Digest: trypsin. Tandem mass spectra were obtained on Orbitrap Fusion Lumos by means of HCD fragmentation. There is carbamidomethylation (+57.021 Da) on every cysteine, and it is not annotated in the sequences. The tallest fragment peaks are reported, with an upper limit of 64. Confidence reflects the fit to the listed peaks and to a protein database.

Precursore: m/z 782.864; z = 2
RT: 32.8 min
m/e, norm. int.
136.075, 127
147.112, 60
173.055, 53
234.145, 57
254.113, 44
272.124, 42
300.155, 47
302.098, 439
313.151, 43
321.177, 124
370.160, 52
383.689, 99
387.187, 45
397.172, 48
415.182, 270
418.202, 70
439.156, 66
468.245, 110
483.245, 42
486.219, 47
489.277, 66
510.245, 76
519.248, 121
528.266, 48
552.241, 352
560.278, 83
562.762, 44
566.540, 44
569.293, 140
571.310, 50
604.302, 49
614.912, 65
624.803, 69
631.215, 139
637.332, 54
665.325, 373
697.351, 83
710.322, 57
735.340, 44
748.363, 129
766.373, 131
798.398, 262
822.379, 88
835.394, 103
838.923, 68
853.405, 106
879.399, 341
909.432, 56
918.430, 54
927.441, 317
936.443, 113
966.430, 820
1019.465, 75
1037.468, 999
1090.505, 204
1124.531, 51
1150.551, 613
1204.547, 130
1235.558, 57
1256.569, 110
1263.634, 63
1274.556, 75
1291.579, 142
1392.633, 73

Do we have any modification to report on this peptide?
The answer is no.

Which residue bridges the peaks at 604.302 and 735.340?
Subtraction gives 131.038, which matches the residue mass of methionine (M) (131.040).

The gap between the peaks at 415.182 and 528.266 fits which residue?
The residue matching the gap of 113.084 is leucine or isoleucine (L/I), residue mass 113.084.

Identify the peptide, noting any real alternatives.
DGEILASGSMDNTVR
Reliability: 0.99
Also possible: none

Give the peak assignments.
  1037.468 y10
  966.430 y9
  1150.551 y11
  302.098 b3
  879.399 y8
  415.182 b4
  822.379 y7
  1019.465 y10-H2O
  489.277 y4
  1263.634 y12
  173.055 b2
  604.302 y5
  397.172 b4-H2O
  528.266 b5
  300.155 int. GEI
  387.187 a4
  735.340 y6
Probable second peptide in the scan: HGDEIITSTTSNYETQTFSSK [z=3] - y1 147.112, y2 234.145, y3 321.177, b4 439.156, y4 468.245, b5 552.241, y5 569.293, b6 665.325, y6 697.351, b7 766.373, y7 798.398, b8 853.405, y8 927.441, y9 1090.505, y10 1204.547, b12 1256.569, y11 1291.579, y12 1392.633